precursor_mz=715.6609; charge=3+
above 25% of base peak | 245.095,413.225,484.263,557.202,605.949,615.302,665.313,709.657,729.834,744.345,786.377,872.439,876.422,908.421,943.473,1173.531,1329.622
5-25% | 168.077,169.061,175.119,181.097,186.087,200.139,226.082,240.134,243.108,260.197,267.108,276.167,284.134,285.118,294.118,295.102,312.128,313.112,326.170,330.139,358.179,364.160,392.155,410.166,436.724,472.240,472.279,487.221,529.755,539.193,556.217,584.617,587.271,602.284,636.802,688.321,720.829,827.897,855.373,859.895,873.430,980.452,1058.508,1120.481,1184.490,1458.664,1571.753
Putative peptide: QGGSPM(+15.99)IEGVDDAKEMAHTR
Chance of being right: 99%
Lower-ranked matches: nothing close
Chemical formula: C86H141N27O33S2 | Explained intensity: 81% | Cleavages seen: 18 of 19 | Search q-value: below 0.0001 | Source protein: Unconventional myosin-Va (Myo5a, Q99104) | Residues: 290-309 | Organism: Mus musculus | Residues the ladder does not order: Q1-G2
Explained peaks: 175.119 y1; 276.167 y2; 413.225 y3; 484.263 y4; 615.302 y5; 744.345 y6; 872.439 y7; 436.724 y7++; 943.473 y8; 472.240 y8++; 1058.508 y9; 529.755 y9++; 1173.531 y10; 587.271 y10++; 636.802 y11++; 1329.622 y12; 665.313 y12++; 1458.664 y13; 729.834 y13++; 1571.753 y14; 786.377 y14++; 859.895 y15++; 908.421 y16++; 980.452 y18++; 186.087 b2; 243.108 b3; 330.139 b4; 364.160 y6-NH3++; 720.829 y13-H2O++; 827.897 y15-CH4SO++; 876.422 y16-CH4SO++; 168.077 b2-H2O; 169.061 b2-NH3; 226.082 b3-NH3; 312.128 b4-H2O; 313.112 b4-NH3; 410.166 b5-NH3; 556.217 b6-H2O; 557.202 b6-NH3; 855.373 b9-H2O; 1184.490 b12-H2O; 709.657 prec-H2O+++; 200.139 int(AK); 245.095 int(PM(+15.99)); 358.179 int(PM(+15.99)I); 487.221 int(PM(+15.99)IE)

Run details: Sample source (organism): Mus musculus. Protease used: trypsin. The mass spectrometer used for acquisition was Q Exactive Plus.